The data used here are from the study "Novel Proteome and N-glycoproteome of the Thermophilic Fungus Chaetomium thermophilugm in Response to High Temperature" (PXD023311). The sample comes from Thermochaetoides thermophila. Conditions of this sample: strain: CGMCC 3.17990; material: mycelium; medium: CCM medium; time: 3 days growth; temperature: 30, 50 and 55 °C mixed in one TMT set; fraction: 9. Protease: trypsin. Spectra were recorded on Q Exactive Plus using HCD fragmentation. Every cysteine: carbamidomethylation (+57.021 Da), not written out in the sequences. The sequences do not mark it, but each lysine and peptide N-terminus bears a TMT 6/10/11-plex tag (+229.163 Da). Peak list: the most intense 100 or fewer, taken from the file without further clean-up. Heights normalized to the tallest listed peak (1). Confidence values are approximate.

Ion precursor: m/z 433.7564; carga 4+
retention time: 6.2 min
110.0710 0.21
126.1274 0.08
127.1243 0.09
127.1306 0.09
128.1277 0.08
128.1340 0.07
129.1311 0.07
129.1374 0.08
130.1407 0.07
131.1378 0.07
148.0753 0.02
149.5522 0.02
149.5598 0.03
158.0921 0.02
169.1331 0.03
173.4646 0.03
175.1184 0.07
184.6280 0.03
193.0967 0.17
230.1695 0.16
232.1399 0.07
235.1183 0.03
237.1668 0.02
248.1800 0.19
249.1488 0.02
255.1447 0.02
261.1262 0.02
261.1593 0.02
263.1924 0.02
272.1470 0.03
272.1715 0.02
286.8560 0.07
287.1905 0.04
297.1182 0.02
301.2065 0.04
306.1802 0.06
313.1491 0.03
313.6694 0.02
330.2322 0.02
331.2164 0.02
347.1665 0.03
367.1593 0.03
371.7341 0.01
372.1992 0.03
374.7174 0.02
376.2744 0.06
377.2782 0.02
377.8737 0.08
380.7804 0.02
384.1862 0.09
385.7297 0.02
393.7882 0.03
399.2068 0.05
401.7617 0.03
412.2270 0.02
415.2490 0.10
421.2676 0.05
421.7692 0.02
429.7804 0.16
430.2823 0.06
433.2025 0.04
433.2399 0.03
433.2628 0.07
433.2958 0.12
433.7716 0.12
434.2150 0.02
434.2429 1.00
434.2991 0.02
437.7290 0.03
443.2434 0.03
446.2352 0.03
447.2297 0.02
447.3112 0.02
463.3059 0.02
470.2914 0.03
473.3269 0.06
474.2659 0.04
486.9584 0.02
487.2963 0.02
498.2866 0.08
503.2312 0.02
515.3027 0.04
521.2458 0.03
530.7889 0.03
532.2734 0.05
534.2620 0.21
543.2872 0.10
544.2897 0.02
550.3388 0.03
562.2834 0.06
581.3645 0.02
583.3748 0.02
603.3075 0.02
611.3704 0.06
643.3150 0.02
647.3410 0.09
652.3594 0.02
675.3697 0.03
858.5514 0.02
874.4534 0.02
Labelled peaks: 110.07 is imm H, 126.13 is reporter ion, 127.12 is reporter ion, 127.13 is reporter ion, 128.13 is reporter ion, 128.13 is reporter ion, 129.13 is reporter ion, 129.14 is reporter ion, 130.14 is reporter ion, 131.14 is reporter ion, 158.09 is y1-17, 175.12 is y1, 230.17 is whole tag, 232.14 is y2, 272.15 is y5(2+), 286.86 is b3(3+), 287.19 is b3(3+) isotope, 347.17 is y3, 421.27 is b3-17(2+), 421.77 is b3-17(2+) isotope, 429.78 is b3(2+), 430.28 is b3(2+) isotope, 437.73 is y8(2+), 446.24 is y4, 543.29 is y5, 544.29 is y5 isotope, 643.32 is PPHPVD internal, 858.55 is b3, 874.45 is y8
Candidate sequences:
* RKDPPHPVDGR (99%)
Mods: only the fixed ones | Calculated mass: 1730.9946 Da | Mass error: +1.1 ppm | Bonds covered: 6 of 10 | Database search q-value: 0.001 | Taxon: Chaetomium thermophilum | Measured neutral mass: 1730.996 Da | Residues whose order the peaks leave open: R1-D3, P4-H6